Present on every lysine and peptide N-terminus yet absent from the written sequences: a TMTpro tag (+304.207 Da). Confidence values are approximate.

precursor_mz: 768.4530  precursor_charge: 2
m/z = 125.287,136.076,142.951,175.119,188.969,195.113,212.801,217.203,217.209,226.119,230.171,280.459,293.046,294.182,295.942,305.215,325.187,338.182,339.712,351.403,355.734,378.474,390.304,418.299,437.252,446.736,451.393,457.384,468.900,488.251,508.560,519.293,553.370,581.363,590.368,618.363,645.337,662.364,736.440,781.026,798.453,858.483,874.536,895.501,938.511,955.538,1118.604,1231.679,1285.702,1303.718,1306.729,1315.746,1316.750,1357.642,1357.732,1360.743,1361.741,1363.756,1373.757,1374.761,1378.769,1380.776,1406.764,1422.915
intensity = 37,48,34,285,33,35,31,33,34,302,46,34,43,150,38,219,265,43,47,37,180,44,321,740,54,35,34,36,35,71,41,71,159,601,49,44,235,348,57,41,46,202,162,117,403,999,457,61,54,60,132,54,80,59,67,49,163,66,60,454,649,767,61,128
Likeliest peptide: LYPPVPQVYR
How sure: 0.99
Competing matches: none
Modifications: only the fixed ones
Monoisotopic mass: 1534.8832 Da
Intensity explained: 60%
Cleavages seen: 7 of 9
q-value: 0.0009
Source protein: Cytochrome P450 4B1 (Cyp4b1, Q64462)
Organism: Mus musculus
Precursor neutral mass: 1534.891 Da
Assignments: 175.119: y1; 338.182: y2; 437.252: y3; 662.364: y5; 858.483: y7; 955.538: y8; 1118.604: y9; 418.299: b1; 581.363: b2; 874.536: b5; 645.337: y5-NH3; 938.511: y8-NH3; 390.304: a1; 553.370: a2; 195.113: internal-PP; 226.119: internal-PQ; 294.182: internal-PPV; 325.187: internal-VPQ; 488.251: internal-PQVY; 519.293: internal-PPVPQ; 618.363: internal-PPVPQV; 136.076: Imm-Y; 305.215: intact tag

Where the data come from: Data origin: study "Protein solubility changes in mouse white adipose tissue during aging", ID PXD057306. The biological material was derived from Mus musculus. Experimental condition: run type: fraction series; material: white adipose tissue; fraction: basic pH reverse phase fraction 40. Digested with trypsin. Instrument and fragmentation method: Q Exactive HF, HCD.